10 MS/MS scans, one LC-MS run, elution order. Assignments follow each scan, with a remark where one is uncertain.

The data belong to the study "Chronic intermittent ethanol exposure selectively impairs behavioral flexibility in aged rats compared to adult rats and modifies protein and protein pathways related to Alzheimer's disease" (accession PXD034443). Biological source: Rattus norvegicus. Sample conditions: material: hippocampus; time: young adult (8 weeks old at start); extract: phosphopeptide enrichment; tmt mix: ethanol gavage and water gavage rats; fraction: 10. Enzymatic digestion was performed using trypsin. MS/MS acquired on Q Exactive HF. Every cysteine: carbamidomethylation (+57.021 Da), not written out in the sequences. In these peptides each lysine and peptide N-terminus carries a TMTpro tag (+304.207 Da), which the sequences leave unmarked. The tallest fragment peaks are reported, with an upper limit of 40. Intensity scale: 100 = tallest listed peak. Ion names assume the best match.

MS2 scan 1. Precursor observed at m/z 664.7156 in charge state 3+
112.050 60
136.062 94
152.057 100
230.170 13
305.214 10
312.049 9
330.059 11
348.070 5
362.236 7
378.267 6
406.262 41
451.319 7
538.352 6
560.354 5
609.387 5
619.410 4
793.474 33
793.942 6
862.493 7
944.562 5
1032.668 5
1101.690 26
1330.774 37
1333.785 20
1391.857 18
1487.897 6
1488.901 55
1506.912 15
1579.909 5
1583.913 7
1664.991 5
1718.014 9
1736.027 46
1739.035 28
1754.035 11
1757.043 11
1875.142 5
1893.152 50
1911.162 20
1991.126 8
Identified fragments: 451.319 y1 +K; 538.352 y2 +S; 609.387 y3 +A; 793.474 y5 +PS; 793.942 y9++; 406.262 b1 +T; 1032.668 b4 +PPK; 862.493 y6-H3PO4; 1391.857 y8-H3PO4; 1488.901 y9-H3PO4; 1101.690 b5-H3PO4; 378.267 a1; 305.214 whole tag
Proposed peptide: TPPKS[Phospho]PSASK (fairly high); alternatively TPPKSPS[Phospho]ASK (very low)
Positional isomers that this scan does not fully resolve.
Theoretical neutral mass: 1991.1274 Da
Precursor neutral mass: 1991.125 Da

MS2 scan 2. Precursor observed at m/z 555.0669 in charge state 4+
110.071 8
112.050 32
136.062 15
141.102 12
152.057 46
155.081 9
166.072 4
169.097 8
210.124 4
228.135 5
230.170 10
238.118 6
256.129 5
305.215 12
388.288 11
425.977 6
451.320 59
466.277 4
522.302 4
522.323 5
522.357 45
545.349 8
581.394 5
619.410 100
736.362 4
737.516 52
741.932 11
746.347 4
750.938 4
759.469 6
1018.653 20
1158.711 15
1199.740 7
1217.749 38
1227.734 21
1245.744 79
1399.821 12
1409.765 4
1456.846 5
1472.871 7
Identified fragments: 451.320 y1 +K; 522.357 y2 +A; 619.410 y3 +P; 737.516 b1 +K; 1018.653 b4 +PPS; 545.349 b5++ +A; 759.469 y5-H2O; 1158.711 b6-H2O; 1245.744 b7-H3PO4; 1399.821 b9-H3PO4; 750.938 b10-H3PO4++; 141.102 PA-CO internal; 155.081 PG internal; 169.097 PA internal; 238.118 PSA-H2O internal; 256.129 PSA internal; 305.215 whole tag
Proposed peptide: KPPSASS[Phospho]PGTPAK (low); alternatively KPPSAS[Phospho]SPGTPAK (very low); alternatively KPPSASSPGT[Phospho]PAK (very low)
Positional isomers that this scan does not fully resolve.
Precursor neutral mass: 2216.238 Da

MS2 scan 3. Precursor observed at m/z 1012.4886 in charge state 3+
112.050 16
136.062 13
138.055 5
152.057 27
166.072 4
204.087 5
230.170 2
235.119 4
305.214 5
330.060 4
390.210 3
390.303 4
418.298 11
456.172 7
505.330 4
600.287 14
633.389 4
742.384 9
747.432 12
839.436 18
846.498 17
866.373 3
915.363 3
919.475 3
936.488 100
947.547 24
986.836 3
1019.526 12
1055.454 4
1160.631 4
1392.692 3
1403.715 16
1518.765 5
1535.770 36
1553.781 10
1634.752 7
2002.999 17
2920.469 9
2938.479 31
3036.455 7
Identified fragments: 390.210 y4; 742.384 y8; 839.436 y9 +P; 936.488 y10 +P; 418.298 b1 +I; 505.330 b2 +S; 633.389 b3 +Q; 747.432 b4 +N; 846.498 b5 +V; 947.547 b6 +T; 1019.526 y11-H3PO4; 1535.770 y17-H3PO4; 866.373 y18-NH3++; 1553.781 b12-NH3; 390.303 a1; 235.119 PH internal; 456.172 PDQD internal; 305.214 whole tag
Proposed peptide: ISQNVTPDQDPAGGPHT[Phospho]PPPPGTAGSR (fairly high)
Theoretical neutral mass: 3034.4470 Da
Precursor neutral mass: 3034.444 Da

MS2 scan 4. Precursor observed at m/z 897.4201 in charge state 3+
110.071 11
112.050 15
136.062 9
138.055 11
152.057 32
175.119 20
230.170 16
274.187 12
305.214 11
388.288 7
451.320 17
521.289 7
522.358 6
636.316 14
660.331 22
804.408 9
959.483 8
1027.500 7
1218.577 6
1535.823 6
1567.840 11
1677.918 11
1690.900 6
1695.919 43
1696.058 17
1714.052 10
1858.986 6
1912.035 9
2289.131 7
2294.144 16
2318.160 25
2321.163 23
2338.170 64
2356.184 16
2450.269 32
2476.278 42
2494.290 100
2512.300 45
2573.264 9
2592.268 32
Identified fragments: 175.119 y1 +R; 274.187 y2 +V; 660.331 y5 +QEE; 959.483 y8 +LAD; 521.289 b2 +TD; 636.316 b3 +D; 1690.900 y12-H3PO4; 804.408 b5-H3PO4; 305.214 whole tag
Proposed peptide: TDDVS[Phospho]EKTS[Phospho]LADQEEVR (medium); alternatively TDDVS[Phospho]EKT[Phospho]SLADQEEVR (very low)
Positional isomers that this scan does not fully resolve.
Precursor neutral mass: 2689.238 Da

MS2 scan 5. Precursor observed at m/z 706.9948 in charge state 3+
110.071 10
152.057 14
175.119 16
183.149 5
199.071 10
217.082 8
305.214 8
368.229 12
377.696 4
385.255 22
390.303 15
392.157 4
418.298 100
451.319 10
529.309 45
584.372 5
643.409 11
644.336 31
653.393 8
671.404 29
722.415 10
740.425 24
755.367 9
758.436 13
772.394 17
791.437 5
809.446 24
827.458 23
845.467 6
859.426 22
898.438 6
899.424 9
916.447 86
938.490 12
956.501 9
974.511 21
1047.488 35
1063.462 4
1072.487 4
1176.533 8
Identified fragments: 175.119 y1 +R; 385.255 y3 +PL; 529.309 y5 +GS; 644.336 y6 +D; 772.394 y7 +Q; 859.426 y8 +S; 916.447 y9 +G; 1047.488 y10 +M; 1176.533 y11 +E; 418.298 b1 +L; 1072.487 b7; 368.229 y3-NH3; 755.367 y7-NH3; 377.696 y7-H2O++; 898.438 y9-H2O; 899.424 y9-NH3; 584.372 b3-H3PO4; 671.404 b4-H3PO4; 758.436 b5-H3PO4; 845.467 b6-H3PO4; 974.511 b7-H3PO4; 390.303 a1; 199.071 SE-H2O internal; 217.082 SE internal; 305.214 whole tag
Proposed peptide: LPS[Phospho]SSSEMGSQDGSPLR (low); alternatively LPSS[Phospho]SSEMGSQDGSPLR (very low); alternatively LPSSS[Phospho]SEMGSQDGSPLR (very low); alternatively LPSSSS[Phospho]EMGSQDGSPLR (very low)
Positional isomers that this scan does not fully resolve.
Protein match: Glutathione hydrolase 7 (Ggt7, Q99MZ4)
Protein positions: 70-86
Species: Rattus norvegicus
Precursor neutral mass: 2117.963 Da

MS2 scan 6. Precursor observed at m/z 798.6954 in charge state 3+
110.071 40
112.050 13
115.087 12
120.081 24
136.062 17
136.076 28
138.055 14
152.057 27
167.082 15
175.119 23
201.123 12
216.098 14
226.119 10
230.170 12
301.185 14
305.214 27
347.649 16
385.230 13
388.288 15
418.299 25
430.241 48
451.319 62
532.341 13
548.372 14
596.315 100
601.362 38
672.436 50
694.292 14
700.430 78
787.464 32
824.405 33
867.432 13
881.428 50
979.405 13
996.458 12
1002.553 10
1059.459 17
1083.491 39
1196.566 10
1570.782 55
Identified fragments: 175.119 y1 +R; 430.241 y4 +PSA; 694.292 y6 +PS[Phospho]; 347.649 y6++; 979.405 y9 +GPM; 418.299 b1 +I; 532.341 b2 +N; 596.315 y6-H3PO4; 824.405 y8-H3PO4; 881.428 y9-H3PO4; 996.458 y10-H3PO4; 601.362 b3-H3PO4; 700.430 b4-H3PO4; 787.464 b5-H3PO4; 867.432 b5-H2O; 1002.553 b7-H3PO4; 201.123 LS internal; 216.098 SQ internal; 305.214 whole tag
Proposed peptide: INS[Phospho]VSSQLSDGPMPS[Phospho]PSAR (high)
Theoretical neutral mass: 2393.0660 Da
Protein match: Receptor-type tyrosine-protein phosphatase N2 (Ptprn2, Q63475)
Protein positions: 679-697
Species: Rattus norvegicus
Precursor neutral mass: 2393.064 Da

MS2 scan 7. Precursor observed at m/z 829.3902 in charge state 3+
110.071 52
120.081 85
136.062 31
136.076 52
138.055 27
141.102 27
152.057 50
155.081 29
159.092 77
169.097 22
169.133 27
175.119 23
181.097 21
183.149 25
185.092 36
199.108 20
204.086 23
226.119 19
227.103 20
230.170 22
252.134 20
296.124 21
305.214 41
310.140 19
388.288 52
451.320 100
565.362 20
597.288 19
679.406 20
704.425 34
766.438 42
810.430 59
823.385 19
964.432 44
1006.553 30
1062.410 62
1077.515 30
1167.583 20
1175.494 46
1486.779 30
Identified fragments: 451.320 y1 +K; 565.362 y2 +N; 679.406 y3 +N; 766.438 y4 +S; 1062.410 b6; 1175.494 b7 +I; 964.432 b6-H3PO4; 1077.515 b7-H3PO4; 823.385 p-H2O+++; 159.092 imm W; 305.214 whole tag
Proposed peptide: SSDS[Phospho]WDIWGSGSASNNK (low); alternatively SS[Phospho]DSWDIWGSGSASNNK (very low); alternatively S[Phospho]SDSWDIWGSGSASNNK (very low)
Positional isomers that this scan does not fully resolve.
Protein match: ADP-ribosylation factor GTPase-activating protein 1 (Arfgap1, Q62848)
Protein positions: 359-375
Species: Rattus norvegicus
Precursor neutral mass: 2485.149 Da

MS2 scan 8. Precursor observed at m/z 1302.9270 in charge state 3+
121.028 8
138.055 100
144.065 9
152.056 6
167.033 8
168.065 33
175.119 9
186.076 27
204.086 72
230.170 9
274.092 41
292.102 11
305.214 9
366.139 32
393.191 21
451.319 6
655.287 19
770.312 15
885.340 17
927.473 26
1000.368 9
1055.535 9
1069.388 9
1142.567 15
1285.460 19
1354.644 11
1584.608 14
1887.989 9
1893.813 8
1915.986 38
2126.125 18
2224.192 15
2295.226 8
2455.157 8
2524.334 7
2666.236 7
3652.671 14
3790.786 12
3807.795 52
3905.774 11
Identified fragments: 175.119 y1 +R; 393.191 y3 +MS; 655.287 y5 +FD; 770.312 y6 +D; 885.340 y7 +D; 1000.368 y8 +D; 927.473 b6; 1055.535 b7 +Q; 1142.567 b8 +S; 1354.644 b10 +PD; 1915.986 b12 +EK; 2126.125 b14 +PL; 2524.334 b18; 1069.388 y9-H3PO4; 1285.460 y11-H3PO4; 1584.608 y14-H3PO4; 1893.813 y17-H3PO4; 2455.157 y19-H3PO4; 1887.989 a12; 305.214 whole tag
Proposed peptide: GYSSLDQSPDEKPLVALDTDS[Phospho]DDDFDMSR (fairly high)
Theoretical neutral mass: 3905.7687 Da
Protein match: Family with sequence similarity 219, member A (Fam219a, D4AAI7)
Protein positions: 95-123
Species: Rattus norvegicus
Precursor neutral mass: 3905.759 Da

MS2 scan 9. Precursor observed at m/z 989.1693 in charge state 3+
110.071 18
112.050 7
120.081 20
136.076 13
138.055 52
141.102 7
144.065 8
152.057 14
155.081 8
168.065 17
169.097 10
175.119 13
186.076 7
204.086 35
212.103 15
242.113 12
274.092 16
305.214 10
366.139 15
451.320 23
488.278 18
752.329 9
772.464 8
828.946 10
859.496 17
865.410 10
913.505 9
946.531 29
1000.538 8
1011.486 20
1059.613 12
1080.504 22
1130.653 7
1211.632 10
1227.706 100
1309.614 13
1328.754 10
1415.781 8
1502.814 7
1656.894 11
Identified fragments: 175.119 y1 +R; 772.464 y8; 859.496 y9 +S; 946.531 y10 +S; 1059.613 y11 +L; 1130.653 y12 +A; 1227.706 y13 +P; 1328.754 y14 +T; 1415.781 y15 +S; 1502.814 y16 +S; 1656.894 y18 +PG; 828.946 y18++; 1011.486 b6; 1309.614 b9 +SPN; 488.278 b2-H3PO4; 752.329 b4-H2O; 865.410 b5-H2O; 913.505 b6-H3PO4; 1000.538 b7-H3PO4; 1080.504 b7-H2O; 1211.632 b9-H3PO4; 141.102 PA-CO internal; 155.081 PG internal; 169.097 PA internal; 212.103 PN internal; 242.113 PGS internal; 305.214 whole tag
Proposed peptide: NS[Phospho]PSLQSPNPGSSTPALSSGGILGLSR (high)
Theoretical neutral mass: 2964.4878 Da
Precursor neutral mass: 2964.486 Da

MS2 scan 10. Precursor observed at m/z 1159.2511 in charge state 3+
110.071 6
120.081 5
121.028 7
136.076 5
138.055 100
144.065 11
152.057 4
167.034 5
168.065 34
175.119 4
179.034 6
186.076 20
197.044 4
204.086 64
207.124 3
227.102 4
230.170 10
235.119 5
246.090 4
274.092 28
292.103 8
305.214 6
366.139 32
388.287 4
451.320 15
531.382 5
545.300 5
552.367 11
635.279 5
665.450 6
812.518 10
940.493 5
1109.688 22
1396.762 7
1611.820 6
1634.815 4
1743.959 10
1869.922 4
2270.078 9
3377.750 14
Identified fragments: 451.320 y1 +K; 552.367 y2 +T; 665.450 y3 +I; 812.518 y4 +F; 1109.688 y7 +PSI; 1396.762 y10 +GDD; 1743.959 y13 +PHI; 545.300 b3-H3PO4; 1634.815 b15-H3PO4; 110.071 imm H; 120.081 imm F; 305.214 whole tag
Proposed peptide: GNS[Phospho]GLGFSIAGGTDNPHIGDDPSIFITK (medium); alternatively GNSGLGFS[Phospho]IAGGTDNPHIGDDPSIFITK (very low)
Positional isomers that this scan does not fully resolve.
Protein match: Disks large homolog 4 (Dlg4, P31016)
Protein positions: 71-98
Species: Rattus norvegicus
Precursor neutral mass: 3474.731 Da